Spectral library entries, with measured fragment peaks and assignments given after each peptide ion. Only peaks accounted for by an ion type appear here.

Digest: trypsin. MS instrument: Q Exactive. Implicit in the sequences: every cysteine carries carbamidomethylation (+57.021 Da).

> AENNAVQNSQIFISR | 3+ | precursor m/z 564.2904
<peaks>
(101.071,22%) [imm. Q]
(102.055,17%) [imm. E]
(120.081,29%) [imm. F]
(173.092,24%) [a2]
(175.119,26%) [y1]
(198.088,6%) [int(SQ-H2O)]
(200.140,11%) [int(VQ-CO)]
(201.087,13%) [b2]
(201.124,4%) [int(IS)]
(202.083,3%) [int(NS)]
(216.098,11%) [int(SQ)]
(228.134,5%) [int(VQ)]
(229.094,13%) [int(NN)]
(233.164,13%) [int(IF-CO)]
(242.150,3%) [int(QI)]
(243.111,3%) [int(QN)]
(245.125,17%) [y2-NH3]
(261.159,14%) [int(IF)]
(262.152,16%) [y2]
(300.130,12%) [int(NNA)]
(312.130,6%) [int(QNS-H2O)]
(330.143,5%) [int(QNS)]
(375.236,21%) [y3]
(412.143,5%) [b4-NH3]
(429.172,3%) [b4]
(483.183,6%) [b5-NH3]
(500.209,16%) [b5]
(505.275,3%) [y4-NH3]
(522.302,100%) [y4]
(582.248,6%) [b6-NH3]
(599.275,4%) [b6]
(635.387,64%) [y5]
(746.416,6%) [y6-NH3]
(763.447,19%) [y6]
(850.475,7%) [y7]
(964.510,9%) [y8]
(1075.557,4%) [y9-NH3]
</peaks>
Confidence in the match: confident

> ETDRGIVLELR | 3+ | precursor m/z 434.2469
<peaks>
(102.054,24%) [a1]
(112.088,16%) [imm. R-NH3]
(158.093,29%) [y1-NH3]
(175.119,100%) [y1]
(271.177,19%) [y2-NH3]
(288.204,100%) [y2]
(399.235,11%) [y3-H2O]
(417.247,50%) [y3]
(484.215,58%) [b4-H2O]
(530.331,91%) [y4]
(541.238,86%) [b5-H2O]
(559.247,13%) [b5]
(629.403,32%) [y5]
(644.337,29%) [a6]
(654.323,47%) [b6-H2O]
(672.335,12%) [b6]
(753.389,9%) [b7-H2O]
</peaks>
Confidence in the match: confident